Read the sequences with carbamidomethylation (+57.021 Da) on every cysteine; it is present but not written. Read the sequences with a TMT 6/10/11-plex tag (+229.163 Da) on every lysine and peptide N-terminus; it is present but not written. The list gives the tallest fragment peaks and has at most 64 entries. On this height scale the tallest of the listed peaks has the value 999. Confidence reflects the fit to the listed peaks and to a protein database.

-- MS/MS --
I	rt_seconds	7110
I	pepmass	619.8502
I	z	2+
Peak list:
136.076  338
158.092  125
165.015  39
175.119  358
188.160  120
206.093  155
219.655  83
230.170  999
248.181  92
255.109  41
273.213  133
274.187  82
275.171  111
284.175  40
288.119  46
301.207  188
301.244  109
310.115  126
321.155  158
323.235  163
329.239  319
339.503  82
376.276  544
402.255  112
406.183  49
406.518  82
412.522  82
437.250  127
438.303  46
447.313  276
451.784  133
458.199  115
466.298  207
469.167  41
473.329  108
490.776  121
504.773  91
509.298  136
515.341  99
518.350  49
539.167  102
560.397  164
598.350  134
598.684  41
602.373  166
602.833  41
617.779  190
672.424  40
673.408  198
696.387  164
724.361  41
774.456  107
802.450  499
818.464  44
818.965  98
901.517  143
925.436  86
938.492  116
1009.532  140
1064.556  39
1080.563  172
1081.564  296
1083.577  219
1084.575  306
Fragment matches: 175.119 y(1) +R, 437.250 y(3) +VY, 724.361 y(6) +SAE, 938.492 y(8) +TL, 301.207 b(1) +A, 402.255 b(2) +T, 515.341 b(3) +L, 602.373 b(4) +S, 673.408 b(5) +A, 802.450 b(6) +E, 901.517 b(7) +V, 158.092 y(1)-NH3, 321.155 y(2)-NH3, 273.213 a(1), 774.456 a(6), 288.119 internal SAE, 136.076 imm. Y, 230.170 whole tag
Best hit: ATLSAEVYR
Assignment confidence: 99%
Mods: only the fixed ones
Molecular formula: C52[13C]4H92N13[15N]O17
Calculated monoisotopic mass: 1237.6869 Da
Intensity explained: 40%
Bond coverage: 8 of 8
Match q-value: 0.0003
Protein's organism: Homo sapiens
Residues the ladder does not order: none

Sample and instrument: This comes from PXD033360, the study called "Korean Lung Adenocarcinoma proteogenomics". Species: Homo sapiens. Recorded for this sample: material: lung tissue; clinical group: never-smoker lung adenocarcinoma without EGFR or ALK alteration; extract: tryptic peptides, high-pH reversed-phase fraction, global proteome; fraction: 15. Protein digestion was performed with trypsin. Acquisition: HCD on Q Exactive.